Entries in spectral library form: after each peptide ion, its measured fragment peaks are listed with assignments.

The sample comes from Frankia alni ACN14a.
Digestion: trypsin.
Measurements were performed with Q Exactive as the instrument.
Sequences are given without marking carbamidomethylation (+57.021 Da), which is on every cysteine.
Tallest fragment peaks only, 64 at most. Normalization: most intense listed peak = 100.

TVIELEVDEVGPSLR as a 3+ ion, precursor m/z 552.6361
120.081 10
127.087 5 internal-GP-CO
129.103 4
136.076 10
155.082 5 internal-GP
157.133 3
158.093 3 y1-NH3
173.129 39 a2
175.119 18 y1
183.113 5 b2-H2O
197.129 3
201.124 25 b2
215.102 6 internal-VD
215.138 8 internal-IE-CO
217.082 3 internal-DE-CO
229.118 3 internal-EV
236.647 13 y4++
242.114 3 internal-GPS
243.134 20 internal-IE
245.077 15 internal-DE
265.159 5 y5++
272.172 4
288.203 3 y2
314.207 5 b3
326.134 3 internal-EVD-H2O
342.202 4 internal-VIE
344.143 5 internal-EVD
356.218 5 internal-IEL
363.202 4
372.177 4 internal-ELE
375.236 10 y3
425.240 8 b4-H2O
443.251 15 b4
455.268 3
459.266 4
472.288 39 y4
485.264 4 internal-IELE
512.283 7 y5-NH3
515.257 3
529.310 100 y5
538.326 5 b5-H2O
554.281 5
556.341 7
559.325 5
572.296 3
586.269 3
601.344 4
627.325 3
628.380 25 y6
667.366 7 b6-H2O
672.406 4
685.376 9 b6
698.363 4
699.363 5
725.397 8
739.415 3 y7-H2O
757.421 9 y7
812.425 3
860.397 3
872.447 13 y8
899.473 3 b8
971.514 4 y9
975.487 3
1007.502 3
Match probability: 90%

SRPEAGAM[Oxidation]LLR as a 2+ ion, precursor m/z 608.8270
86.097 3 imm(L/I)
129.102 3
175.119 7 y1
187.144 3
225.042 1
227.114 10 b2-NH3
235.118 1
239.095 2
244.140 7 b2
271.175 1 y2-NH3
408.685 1 b8++
455.261 2 y9-CH4SO++
470.234 1 b4
487.260 3 y9++
541.790 5
555.806 1
563.315 2
567.820 1
576.828 100 prec-CH4SO++
599.821 2 prec-H2O++
601.318 2
683.424 2
747.416 2 y7
752.374 1
816.374 1 b8
865.455 1 b9-CH4SO
909.516 9 y9-CH4SO
929.457 1 b9
973.512 5 y9
978.537 2 b10-CH4SO
1001.536 1
Match probability: 99%

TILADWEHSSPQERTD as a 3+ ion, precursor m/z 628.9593
136.076 4
142.123 3
143.082 4
143.118 5
145.097 8
155.082 5
157.134 6 internal-LA-CO
159.076 3
159.091 6 imm(W)
173.092 10
173.128 5
175.119 10
177.103 5
185.128 4 internal-LA
187.144 100 a2
205.097 12
212.104 5
215.139 25 b2
226.119 7 internal-PQ
244.129 3
256.129 3
260.139 3
288.135 9
288.202 6
300.156 6 internal-LAD
306.145 7
331.174 5
359.171 3
391.193 4 y3
425.260 6
430.209 3
481.737 3
519.731 4 y9-H2O++
528.740 9 y9++
588.326 5
615.280 3
632.316 3
675.359 14
686.300 6 y11++
729.462 4
743.814 6 y12++
745.349 16 y6
746.391 20
752.337 3
767.369 3
770.328 3 y13-H2O++
772.365 3
779.331 12 y13++
826.866 5 y14-H2O++
832.382 15 y7
835.873 30 y14++
839.369 4
875.438 13
919.411 24 y8
944.456 3
962.468 38
1042.593 3
1056.470 16 y9
1071.531 3
1075.549 10
1162.587 15
1185.509 6 y10
1263.628 8
1334.674 3
Match probability: 99%